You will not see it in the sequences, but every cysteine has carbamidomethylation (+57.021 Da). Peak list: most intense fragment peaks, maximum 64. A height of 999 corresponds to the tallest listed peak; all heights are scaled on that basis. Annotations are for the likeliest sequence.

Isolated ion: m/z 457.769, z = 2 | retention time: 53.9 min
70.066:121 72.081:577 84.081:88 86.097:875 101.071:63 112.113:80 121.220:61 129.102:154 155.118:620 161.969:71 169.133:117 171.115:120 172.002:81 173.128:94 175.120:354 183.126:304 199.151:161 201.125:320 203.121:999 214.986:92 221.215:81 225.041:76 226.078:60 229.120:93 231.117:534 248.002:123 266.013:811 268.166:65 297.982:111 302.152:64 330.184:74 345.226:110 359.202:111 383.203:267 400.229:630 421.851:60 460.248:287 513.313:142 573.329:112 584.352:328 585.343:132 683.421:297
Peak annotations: 72.081 imm(V), 86.097 imm(L/I), 175.120 y1, 201.125 a2, 229.120 b2, 345.226 y3, 460.248 y4, 573.329 y5
Best candidate: EVLLDVAR
Confidence: 0.85
Explained intensity: 27%
Backbone bonds with an ion: 5 of 7
Source protein: ATP-dependent helicase/deoxyribonuclease subunit B (rexB, Q04KF9)
Protein positions: 836-843
Species: Streptococcus pneumoniae
Observed mass: 913.523 Da
Residues whose order the peaks leave open: E1-V2, V6-A7
Another precursor seems to contribute: VMVALPGAR (2+), giving 231.117 b2, 330.184 b3, 400.229 y4, 513.313 y5, 584.352 y6, 683.421 y7

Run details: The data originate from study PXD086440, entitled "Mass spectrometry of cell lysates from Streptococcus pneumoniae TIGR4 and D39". Species listed for the study: Streptococcus pneumoniae TIGR4 and Streptococcus pneumoniae D39. Sample conditions: strain: TIGR4; genotype: wild type; material: cell lysate; extract: size-exclusion fractions 4-5, >10 kDa, SDS-PAGE band. The proteins underwent trypsin digestion. Instrument used: Q Exactive HF.